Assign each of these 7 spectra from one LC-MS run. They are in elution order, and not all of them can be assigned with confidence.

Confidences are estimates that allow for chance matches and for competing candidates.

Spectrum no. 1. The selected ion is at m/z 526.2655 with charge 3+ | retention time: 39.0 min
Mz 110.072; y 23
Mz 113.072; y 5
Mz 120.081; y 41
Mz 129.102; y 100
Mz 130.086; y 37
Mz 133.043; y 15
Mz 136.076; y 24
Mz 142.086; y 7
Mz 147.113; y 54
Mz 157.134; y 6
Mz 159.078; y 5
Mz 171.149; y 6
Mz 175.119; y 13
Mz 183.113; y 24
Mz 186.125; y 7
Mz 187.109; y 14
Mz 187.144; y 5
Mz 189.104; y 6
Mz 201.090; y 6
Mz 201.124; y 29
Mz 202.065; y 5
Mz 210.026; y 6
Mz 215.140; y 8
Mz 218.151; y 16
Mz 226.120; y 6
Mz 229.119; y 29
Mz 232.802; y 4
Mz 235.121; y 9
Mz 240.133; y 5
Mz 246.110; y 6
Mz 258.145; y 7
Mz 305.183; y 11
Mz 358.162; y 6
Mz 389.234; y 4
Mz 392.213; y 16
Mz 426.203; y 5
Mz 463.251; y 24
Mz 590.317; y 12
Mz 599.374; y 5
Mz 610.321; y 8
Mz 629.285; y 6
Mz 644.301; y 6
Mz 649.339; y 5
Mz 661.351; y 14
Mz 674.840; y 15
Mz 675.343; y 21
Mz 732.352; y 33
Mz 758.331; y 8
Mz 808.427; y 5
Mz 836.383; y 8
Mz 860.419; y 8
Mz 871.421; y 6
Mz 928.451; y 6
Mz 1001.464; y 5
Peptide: LDELRDEGK[Carboxymethyl]ASSAK
Est. probability: 75%
Runners-up: something else, probability 25%
Peak labels: y1-H2O+ 129.10, y1+ 147.11, y1-NH3+ 130.09, y13++ 732.35, a2+ 201.12, b2+ 229.12, y5+ 463.25, y12++ isotope 675.34, y2+ 218.15, y4+ 392.21, y12++ 674.84, y3+ 305.18, y11++ 610.32, b3+ 358.16, internal ASS 246.11, b7+ 871.42, b8+ 928.45

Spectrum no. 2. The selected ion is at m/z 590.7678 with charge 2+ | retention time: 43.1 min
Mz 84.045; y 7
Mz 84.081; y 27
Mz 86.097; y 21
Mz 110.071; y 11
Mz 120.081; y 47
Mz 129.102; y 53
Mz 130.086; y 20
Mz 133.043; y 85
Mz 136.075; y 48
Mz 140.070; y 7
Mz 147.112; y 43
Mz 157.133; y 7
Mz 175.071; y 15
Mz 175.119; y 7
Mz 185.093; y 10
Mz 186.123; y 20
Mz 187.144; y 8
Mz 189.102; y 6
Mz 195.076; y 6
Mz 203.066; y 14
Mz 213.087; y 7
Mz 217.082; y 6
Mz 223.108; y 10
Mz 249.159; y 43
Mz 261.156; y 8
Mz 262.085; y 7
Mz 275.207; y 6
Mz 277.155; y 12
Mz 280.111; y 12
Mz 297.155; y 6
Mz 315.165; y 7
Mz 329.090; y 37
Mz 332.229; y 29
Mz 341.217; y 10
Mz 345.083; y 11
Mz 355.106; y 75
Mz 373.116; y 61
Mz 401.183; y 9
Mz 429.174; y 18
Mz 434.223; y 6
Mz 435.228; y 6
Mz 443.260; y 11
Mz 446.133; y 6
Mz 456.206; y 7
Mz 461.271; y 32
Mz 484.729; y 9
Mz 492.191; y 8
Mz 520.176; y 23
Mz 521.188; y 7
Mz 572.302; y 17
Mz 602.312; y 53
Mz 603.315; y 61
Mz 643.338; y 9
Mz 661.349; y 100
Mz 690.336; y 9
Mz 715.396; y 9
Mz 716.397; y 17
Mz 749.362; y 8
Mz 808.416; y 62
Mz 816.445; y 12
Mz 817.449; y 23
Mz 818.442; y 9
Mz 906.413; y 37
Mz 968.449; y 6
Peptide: ET[Dehydrated]C[Carbamidomethyl]FAEEGKK
Est. probability: 65%
Runners-up: E[Dehydrated]TC[Carbamidomethyl]FAEEGKK, probability 25%
Peak labels, assuming the first: y6+ 661.35, imm(C(cam)) 133.04, b3-H2O+ 355.11, y7+ 808.42, b3+ 373.12, y1-H2O+ 129.10, imm(F) 120.08, y1+ 147.11, y4+ 461.27, y3+ 332.23, imm(K-NH3) 84.08, internal GK 186.12, y1-NH3+ 130.09, y5-H2O+ 572.30, y4-H2O+ 443.26, a2+ 185.09, y8++ 484.73, y6-H2O+ 643.34, b2+ 213.09, imm(E-H2O) 84.05, internal EGK 315.17, y2+ 275.21, y8+ 968.45, b2-H2O+ 195.08, internal EGK-H2O 297.16

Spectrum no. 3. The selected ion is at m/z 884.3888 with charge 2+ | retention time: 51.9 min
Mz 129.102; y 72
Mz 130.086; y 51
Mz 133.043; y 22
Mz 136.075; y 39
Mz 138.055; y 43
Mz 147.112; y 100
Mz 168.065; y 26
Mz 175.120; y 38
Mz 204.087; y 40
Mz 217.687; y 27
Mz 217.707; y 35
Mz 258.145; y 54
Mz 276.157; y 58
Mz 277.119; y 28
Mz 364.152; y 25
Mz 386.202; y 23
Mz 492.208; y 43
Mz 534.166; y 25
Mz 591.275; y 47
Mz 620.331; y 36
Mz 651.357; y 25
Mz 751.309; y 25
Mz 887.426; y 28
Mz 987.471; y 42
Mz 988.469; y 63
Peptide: [Delta:H(2)C(2)]-SYSC[Carbamidomethyl]QVMHEGSTVEK
Est. probability: 40%
Runners-up: something else, probability 60%
Peak labels: y1+ 147.11, y1-H2O+ 129.10, y2+ 276.16, y2-H2O+ 258.15, y1-NH3+ 130.09, imm(Y) 136.08, y6+ 620.33, b2+ 277.12, b3+ 364.15, b6+ 751.31, imm(C(cam)) 133.04

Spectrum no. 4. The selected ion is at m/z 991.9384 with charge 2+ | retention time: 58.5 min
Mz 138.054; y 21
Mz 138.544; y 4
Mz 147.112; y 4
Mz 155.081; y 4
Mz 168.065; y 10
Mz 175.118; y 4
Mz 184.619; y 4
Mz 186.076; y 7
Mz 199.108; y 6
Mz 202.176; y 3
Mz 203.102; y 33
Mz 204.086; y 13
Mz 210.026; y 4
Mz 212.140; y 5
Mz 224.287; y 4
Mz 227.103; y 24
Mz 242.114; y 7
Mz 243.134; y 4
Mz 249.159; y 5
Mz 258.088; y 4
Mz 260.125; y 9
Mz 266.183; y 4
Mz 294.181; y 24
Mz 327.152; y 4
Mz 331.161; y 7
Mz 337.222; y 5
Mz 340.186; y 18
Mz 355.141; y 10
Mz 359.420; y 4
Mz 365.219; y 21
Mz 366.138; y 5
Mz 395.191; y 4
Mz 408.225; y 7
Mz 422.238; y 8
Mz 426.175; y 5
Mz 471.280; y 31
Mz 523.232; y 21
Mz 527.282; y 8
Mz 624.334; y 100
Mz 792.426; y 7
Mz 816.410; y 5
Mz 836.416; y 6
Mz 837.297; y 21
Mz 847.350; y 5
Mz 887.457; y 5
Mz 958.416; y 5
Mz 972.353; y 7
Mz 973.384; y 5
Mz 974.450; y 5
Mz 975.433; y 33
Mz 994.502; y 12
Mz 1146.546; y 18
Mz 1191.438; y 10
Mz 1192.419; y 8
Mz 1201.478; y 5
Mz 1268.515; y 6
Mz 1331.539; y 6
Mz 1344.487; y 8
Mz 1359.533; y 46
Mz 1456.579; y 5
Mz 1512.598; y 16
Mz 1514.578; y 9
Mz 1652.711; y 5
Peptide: KC[Carbamidomethyl]C[Carbamidomethyl]VEC[Carbamidomethyl]PPC[Carbamidomethyl]PAPPVAGPS
Est. probability: 90%
Runners-up: -
Specificity: one end was not made by the enzyme
Peak labels: y7+ 624.33, b11+ 1359.53, y2+ 203.10, internal PPV 294.18, internal APPV 365.22, b6+ 837.30, internal PPC[Carbamidomethyl]PA 523.23, y12+ 1146.55, b9+ 1191.44, internal C[Carbamidomethyl]PP 355.14, y3+ 260.13, y6+ 527.28, internal PPVAG 422.24, y9+ 792.43, y4+ 331.16, y3-H2O+ 242.11, a11+ 1331.54, b14+ 1652.71, b12+ 1456.58

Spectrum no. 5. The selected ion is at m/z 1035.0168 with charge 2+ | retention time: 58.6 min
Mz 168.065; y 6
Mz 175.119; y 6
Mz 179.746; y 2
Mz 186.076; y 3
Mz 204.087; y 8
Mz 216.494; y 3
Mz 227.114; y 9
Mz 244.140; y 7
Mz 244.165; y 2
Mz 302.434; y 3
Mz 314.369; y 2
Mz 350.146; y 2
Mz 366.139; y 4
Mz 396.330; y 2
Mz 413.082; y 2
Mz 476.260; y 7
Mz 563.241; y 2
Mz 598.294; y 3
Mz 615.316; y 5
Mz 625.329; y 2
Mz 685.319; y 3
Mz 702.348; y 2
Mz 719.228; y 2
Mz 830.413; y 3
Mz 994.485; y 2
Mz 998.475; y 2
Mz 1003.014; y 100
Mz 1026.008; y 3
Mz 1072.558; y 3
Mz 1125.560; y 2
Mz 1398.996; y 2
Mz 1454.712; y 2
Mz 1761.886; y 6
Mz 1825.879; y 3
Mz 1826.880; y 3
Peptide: SRPYM[Oxidation]AYLQIQSPAGQSR
Est. probability: 85%
Runners-up: something else, probability 15%
Specificity: one end was not made by the enzyme
Peak labels: precursor-CH4SO++ 1003.01, b2-NH3+ 227.11, b2+ 244.14, y16-CH4SO+ 1761.89, y1+ 175.12, y6+ 615.32, y16+ isotope 1826.88, y8+ 830.41, y6-NH3+ 598.29, precursor-H2O++ 1026.01, y7-NH3+ 685.32, y16+ 1825.88, y7+ 702.35, b12+ 1454.71, b8+ 998.48

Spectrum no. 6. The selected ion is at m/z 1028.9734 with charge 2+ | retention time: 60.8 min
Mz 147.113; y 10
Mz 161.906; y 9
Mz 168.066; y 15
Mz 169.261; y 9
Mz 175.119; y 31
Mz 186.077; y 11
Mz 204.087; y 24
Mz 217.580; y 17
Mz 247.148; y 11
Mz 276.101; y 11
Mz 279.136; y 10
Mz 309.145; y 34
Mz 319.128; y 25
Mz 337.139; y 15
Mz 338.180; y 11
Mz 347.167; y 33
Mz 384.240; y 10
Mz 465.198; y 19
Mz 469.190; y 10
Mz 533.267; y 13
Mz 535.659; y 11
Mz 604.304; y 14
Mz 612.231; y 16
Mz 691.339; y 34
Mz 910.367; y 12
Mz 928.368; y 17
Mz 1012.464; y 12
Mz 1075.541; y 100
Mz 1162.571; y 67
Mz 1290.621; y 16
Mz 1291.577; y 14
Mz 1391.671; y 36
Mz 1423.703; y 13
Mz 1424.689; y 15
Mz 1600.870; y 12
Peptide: C[Carbamidomethyl]DIQM[Oxidation]TQSPSSLSASVGDR as its M+2 isotope
Est. probability: 90%
Runners-up: -
Peak labels: y11+ 1075.54, y12+ 1162.57, y14+ 1391.67, y7+ 691.34, y3+ 347.17, y1+ 175.12, y13+ 1290.62, y6+ 604.30, y5+ 533.27, internal QM[Oxidation] 276.10

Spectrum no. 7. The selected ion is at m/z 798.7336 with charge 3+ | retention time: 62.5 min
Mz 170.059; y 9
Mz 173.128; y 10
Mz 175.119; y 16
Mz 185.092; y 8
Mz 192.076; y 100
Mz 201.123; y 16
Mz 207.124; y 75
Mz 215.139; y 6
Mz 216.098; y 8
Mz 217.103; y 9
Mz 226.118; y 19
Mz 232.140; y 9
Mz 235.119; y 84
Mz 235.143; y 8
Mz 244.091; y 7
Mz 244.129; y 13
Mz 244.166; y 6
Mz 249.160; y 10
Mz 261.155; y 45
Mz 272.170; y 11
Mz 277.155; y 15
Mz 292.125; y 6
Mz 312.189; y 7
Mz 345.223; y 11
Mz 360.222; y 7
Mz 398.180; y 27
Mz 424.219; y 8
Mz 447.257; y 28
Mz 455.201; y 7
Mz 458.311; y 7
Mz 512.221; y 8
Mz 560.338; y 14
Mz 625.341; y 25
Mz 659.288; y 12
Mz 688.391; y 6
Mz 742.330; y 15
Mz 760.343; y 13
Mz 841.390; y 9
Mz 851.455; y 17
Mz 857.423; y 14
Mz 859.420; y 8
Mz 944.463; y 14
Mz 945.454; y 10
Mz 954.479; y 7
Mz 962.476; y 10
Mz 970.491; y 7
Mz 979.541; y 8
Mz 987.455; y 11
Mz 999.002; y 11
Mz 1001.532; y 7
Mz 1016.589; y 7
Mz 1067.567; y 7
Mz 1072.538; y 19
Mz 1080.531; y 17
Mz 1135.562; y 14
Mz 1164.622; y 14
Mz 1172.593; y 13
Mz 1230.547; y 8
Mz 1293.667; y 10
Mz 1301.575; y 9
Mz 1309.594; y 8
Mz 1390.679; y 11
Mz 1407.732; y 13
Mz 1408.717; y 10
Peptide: [Delta:H(2)C(2)]-AHYGGFTVQNEANKYQISVNK
Est. probability: 90%
Runners-up: -
Peak labels: b2+ 235.12, a2+ 207.12, y2+ 261.16, y4+ 447.26, b3+ 398.18, y19++ 1080.53, y7+ 851.46, internal TV 201.12, b7-H2O+ 742.33, y10+ 1164.62, y5+ 560.34, y12+ 1407.73, y2-NH3+ 244.13, b7+ 760.34, b6+ 659.29, y12-NH3+ 1390.68, b9+ 987.46, y18++ 999.00, internal TV-CO 173.13, y11+ 1293.67, b2-H2O+ 217.10, b8-H2O+ 841.39, b12+ 1301.58, b11+ 1230.55, b5+ 512.22, b8+ 859.42, internal NE-CO 216.10, y8+ 979.54, internal NE 244.09, y3+ 360.22, y17++ 970.49, b4+ 455.20, y6+ 688.39, internal YQ 292.13

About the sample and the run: The biological source of the sample is Homo sapiens. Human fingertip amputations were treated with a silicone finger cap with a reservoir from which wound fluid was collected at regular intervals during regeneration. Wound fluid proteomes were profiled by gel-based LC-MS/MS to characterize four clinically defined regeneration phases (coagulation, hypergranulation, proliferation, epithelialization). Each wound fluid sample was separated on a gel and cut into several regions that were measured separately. The sample: material: wound fluid; clinical group: fingertip amputation wound; treatment: silicone finger cap. Protein digestion was performed with trypsin. MS/MS acquired on Q Exactive HF.